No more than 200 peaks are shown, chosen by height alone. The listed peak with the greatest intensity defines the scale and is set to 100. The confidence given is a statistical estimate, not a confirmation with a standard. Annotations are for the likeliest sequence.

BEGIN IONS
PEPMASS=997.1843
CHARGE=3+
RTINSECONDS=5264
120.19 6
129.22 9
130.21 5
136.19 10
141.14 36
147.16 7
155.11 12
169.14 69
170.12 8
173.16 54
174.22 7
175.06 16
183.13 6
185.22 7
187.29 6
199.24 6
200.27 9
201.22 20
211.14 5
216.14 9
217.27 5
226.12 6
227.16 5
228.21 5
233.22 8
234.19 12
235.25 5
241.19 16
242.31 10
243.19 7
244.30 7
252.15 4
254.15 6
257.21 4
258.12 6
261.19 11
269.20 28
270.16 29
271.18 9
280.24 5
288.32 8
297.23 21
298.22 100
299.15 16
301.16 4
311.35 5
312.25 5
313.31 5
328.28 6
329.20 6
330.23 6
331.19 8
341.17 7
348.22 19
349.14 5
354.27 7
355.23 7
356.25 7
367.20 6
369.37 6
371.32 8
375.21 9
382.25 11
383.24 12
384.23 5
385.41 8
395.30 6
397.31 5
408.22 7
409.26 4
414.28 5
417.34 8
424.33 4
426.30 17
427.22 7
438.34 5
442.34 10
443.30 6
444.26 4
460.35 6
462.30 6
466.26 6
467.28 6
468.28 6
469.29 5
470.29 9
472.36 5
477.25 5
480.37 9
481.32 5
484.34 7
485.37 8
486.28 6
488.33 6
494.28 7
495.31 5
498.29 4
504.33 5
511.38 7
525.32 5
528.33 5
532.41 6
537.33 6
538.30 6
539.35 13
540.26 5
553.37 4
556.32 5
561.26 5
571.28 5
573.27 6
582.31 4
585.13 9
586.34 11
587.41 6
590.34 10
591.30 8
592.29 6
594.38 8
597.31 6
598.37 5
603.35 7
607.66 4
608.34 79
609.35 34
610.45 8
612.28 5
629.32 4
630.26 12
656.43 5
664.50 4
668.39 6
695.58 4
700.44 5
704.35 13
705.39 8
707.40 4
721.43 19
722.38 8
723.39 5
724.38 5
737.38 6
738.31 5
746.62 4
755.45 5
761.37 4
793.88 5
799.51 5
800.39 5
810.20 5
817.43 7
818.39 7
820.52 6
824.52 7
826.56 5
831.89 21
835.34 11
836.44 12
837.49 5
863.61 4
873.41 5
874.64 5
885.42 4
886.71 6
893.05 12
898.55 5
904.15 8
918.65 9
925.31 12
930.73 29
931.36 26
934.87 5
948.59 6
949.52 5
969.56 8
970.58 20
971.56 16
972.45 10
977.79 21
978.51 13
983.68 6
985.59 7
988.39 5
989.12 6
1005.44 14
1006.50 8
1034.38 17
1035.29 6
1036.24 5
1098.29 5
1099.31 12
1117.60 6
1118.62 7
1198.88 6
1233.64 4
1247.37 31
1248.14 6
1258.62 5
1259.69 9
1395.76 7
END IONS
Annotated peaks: 129.22 y1-H2O; 136.19 imm. Y; 147.16 y1; 173.16 a2; 201.22 b2; 216.14 y2-H2O; 234.19 y2; 270.16 a3; 280.24 b3-H2O; 298.22 b3; 331.19 y3-NH3; 348.22 y3; 470.29 a5; 480.37 b5-H2O; 498.29 b5; 511.38 y4; 590.34 y5-H2O; 608.34 y5; 609.35 y5 13C; 704.35 y6-NH3; 721.43 y6; 722.38 y6 13C; 820.52 y7; 977.79 y17++; 1034.38 y18++
Sequence: SIPAEPAQELGLDTSRPIMYVLPYNSK [0.99]
Mods: none | Theoretical neutral mass: 2988.5267 Da | Mass error: +1.5 ppm | Cleavages seen: 12 of 26 | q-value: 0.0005 | Precursor neutral mass: 2988.531 Da | Order not fixed by the main ion series: S1-I2, A4-E5, P6-E9, G11-Y20

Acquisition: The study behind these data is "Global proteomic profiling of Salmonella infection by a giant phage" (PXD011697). Derived from Salmonella phage SPN3US. Conditions of this sample: material: cells; medium: M9CA medium with glucose. Enzyme: trypsin. Note that the instrument was Orbitrap Fusion Lumos. Expect fragment mass errors of up to 0.5 m/z.